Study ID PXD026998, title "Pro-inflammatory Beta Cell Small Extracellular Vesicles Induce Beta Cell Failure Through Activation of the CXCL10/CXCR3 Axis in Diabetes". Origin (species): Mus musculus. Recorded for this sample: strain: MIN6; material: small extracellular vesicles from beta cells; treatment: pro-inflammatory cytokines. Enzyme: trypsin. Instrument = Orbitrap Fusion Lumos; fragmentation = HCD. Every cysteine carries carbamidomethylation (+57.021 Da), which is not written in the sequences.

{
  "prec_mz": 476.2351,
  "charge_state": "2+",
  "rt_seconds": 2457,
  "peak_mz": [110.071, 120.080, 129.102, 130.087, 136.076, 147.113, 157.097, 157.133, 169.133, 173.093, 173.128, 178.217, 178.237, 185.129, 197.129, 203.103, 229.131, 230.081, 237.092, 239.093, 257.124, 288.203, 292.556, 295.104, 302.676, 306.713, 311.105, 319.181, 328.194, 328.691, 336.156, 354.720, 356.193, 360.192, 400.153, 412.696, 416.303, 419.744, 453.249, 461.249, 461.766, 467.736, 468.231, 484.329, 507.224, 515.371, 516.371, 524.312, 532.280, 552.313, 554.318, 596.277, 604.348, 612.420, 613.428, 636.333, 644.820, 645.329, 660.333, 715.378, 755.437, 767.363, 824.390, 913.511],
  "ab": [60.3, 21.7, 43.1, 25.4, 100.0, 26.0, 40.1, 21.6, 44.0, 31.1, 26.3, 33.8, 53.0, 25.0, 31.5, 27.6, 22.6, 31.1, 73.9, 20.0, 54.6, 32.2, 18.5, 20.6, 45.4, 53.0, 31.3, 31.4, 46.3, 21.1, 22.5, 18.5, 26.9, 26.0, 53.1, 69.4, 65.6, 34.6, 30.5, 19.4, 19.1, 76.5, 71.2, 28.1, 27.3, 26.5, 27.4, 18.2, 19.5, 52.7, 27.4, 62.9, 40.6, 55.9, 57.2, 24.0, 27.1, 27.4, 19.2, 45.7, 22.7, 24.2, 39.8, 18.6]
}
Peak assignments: 129.102 = a2; 136.076 = Imm-Y; 157.097 = b2; 173.093 = y2-CH4SO; 237.092 = y2; 257.124 = GAGA internal; 336.156 = y3-CH4SO; 356.193 = b5; 360.192 = PVY internal; 400.153 = y3; 453.249 = b6; 507.224 = PVYM[Oxidation] internal; 532.280 = y5-CH4SO; 552.313 = b7; 596.277 = y5; 660.333 = y7-CH4SO; 715.378 = b8
Possible peptides:
1) VGAGAPVYM[Oxidation]A (prob. 99%)
Modifications: oxidation on M9
Chemical formula: C42H66N10O13S
Calculated mass: 950.4532 Da
Error: +2.6 ppm
Share of listed intensity explained: 31%
Bonds covered: 5 of 9
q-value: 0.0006
Peptide ends: one end was not made by the enzyme
Residues the ladder does not order: V1-G2, A3-A5, M9-A10